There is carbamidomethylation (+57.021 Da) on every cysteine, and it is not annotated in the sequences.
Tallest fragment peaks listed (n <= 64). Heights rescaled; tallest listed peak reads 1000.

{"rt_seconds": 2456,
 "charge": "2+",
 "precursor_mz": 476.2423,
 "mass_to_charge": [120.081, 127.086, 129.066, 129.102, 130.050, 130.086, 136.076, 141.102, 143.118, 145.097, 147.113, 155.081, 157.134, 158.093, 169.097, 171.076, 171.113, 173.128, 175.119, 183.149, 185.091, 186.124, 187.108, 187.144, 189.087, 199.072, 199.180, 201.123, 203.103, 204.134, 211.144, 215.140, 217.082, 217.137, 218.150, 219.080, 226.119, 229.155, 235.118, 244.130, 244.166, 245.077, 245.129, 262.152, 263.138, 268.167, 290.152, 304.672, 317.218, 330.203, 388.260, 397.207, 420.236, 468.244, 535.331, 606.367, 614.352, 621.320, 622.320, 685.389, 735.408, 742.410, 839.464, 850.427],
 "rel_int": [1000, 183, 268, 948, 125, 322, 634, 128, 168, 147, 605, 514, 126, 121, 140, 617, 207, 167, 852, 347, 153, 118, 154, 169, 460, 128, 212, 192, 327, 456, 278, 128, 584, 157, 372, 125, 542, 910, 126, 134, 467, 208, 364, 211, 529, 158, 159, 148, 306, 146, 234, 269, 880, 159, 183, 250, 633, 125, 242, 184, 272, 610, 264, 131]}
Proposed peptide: TDEAFALGK
Chance of being right: 0.99
Elemental formula: C42H66N10O15
Monoisotopic mass: 950.4709 Da
Mass error: -0.9 ppm
Share of listed intensity explained: 32%
Bond coverage: 8 of 8
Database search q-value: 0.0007
Source protein: Peptide alpha-N-acetyltransferase (SEPCBS57363_003218, A0ABP0DK91)
Measured neutral mass: 950.470 Da
Stretches of unproven order: none
What each peak is: 120.081 is Imm-F, 129.102 is y1-H2O+, 130.086 is y1-NH3+, 147.113 is y1+, 186.124 is y2-H2O+, 187.108 is y2-NH3+, 189.087 is a2+, 199.072 is b2-H2O+, 204.134 is y2+, 217.082 is b2+, 268.167 is y5++, 290.152 is internal AFA, 317.218 is y3+, 388.260 is y4+, 535.331 is y5+, 606.367 is y6+, 735.408 is y7+, 850.427 is y8+

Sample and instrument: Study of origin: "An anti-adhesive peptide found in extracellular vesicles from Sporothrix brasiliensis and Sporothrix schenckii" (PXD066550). The biological material was derived from Sporothrix sp. The protease here was trypsin. Fragment spectra were generated by HCD and measured on Orbitrap Exploris 480.